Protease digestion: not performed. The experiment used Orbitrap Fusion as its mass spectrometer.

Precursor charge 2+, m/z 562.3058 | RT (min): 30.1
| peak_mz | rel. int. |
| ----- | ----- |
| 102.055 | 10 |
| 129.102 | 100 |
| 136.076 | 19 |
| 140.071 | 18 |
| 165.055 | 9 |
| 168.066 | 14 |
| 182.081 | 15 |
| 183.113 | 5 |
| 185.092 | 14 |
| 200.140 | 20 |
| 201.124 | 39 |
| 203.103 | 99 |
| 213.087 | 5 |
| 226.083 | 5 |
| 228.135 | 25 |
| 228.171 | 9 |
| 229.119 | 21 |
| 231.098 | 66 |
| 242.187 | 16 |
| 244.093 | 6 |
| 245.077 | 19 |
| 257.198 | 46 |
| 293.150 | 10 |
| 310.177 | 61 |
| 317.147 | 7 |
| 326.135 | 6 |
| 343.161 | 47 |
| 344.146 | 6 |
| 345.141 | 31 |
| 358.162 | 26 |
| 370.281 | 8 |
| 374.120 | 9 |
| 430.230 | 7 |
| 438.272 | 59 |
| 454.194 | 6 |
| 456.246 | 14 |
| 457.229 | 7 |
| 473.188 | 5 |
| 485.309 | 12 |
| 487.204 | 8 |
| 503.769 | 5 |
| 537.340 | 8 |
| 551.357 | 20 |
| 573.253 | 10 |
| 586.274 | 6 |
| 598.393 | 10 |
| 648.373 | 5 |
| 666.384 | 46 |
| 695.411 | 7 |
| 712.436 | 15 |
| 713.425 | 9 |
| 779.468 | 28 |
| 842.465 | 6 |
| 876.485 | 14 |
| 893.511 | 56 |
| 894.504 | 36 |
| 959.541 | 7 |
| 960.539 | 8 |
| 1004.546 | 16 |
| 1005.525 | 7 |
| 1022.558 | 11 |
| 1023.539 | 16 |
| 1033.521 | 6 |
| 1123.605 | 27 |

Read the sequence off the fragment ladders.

The precursor, m/z 562.3058 with charge state 2+, has neutral mass 1122.597 Da.

y series, C-terminal residue first, counted from water plus a proton (19.018):
y1 182.081: +163.063 = Y
y2 310.177: +128.096 = K
y3 438.272: +128.095 = K
y4 551.357: +113.085 = L/I
y5 666.384: +115.027 = D
y6 779.468: +113.084 = L/I
y7 893.511: +114.043 = N
y8 1022.558: +129.047 = E
The gap from the last y ion to the whole peptide (MH+) is 101.05, which corresponds to T

From the N-terminus, the b series, with one proton (1.007) as its origin:
b2 231.098: +230.091 = a gap that fits E + T, or M + V (order open)
b3 345.141: +114.043 = N
b5 573.253: +228.112 = a gap that fits D + L/I, or E + V, or M + P (order open)

Match = TENIDIKKY, mass (calc.) = 1122.592 Da. The mass differences alone cannot distinguish L from I.

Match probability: 99%
Fragment ions: 102.055 [immonium E]; 136.076 [immonium Y]; 182.081 [y1]; 200.140 [int(NI-CO)]; 203.103 [a2]; 213.087 [b2-H2O]; 226.083 [int(EN-H2O)]; 228.135 [int(NI)]; 231.098 [b2]; 242.187 [int(IK)]; 244.093 [int(EN)]; 257.198 [int(KK)]; 293.150 [y2-NH3]; 310.177 [y2]; 317.147 [a3]; 343.161 [int(NID)]; 345.141 [b3]; 370.281 [int(IKK)]; 438.272 [y3]; 456.246 [int(NIDI)]; 485.309 [int(DIKK)]; 551.357 [y4]; 573.253 [b5]; 648.373 [y5-H2O]; 666.384 [y5]; 779.468 [y6]; 876.485 [y7-NH3]; 893.511 [y7]; 1004.546 [y8-H2O]; 1005.525 [y8-NH3]; 1022.558 [y8]; 1123.605 [precursor]
Probable second peptide in the scan: VEDELVKKY (2+, m/z 561.81): 229.119 [b2]; 344.146 [b3]; 473.188 [b4]; 537.340 [y4]; 586.274 [b5]; 1023.539 [y8]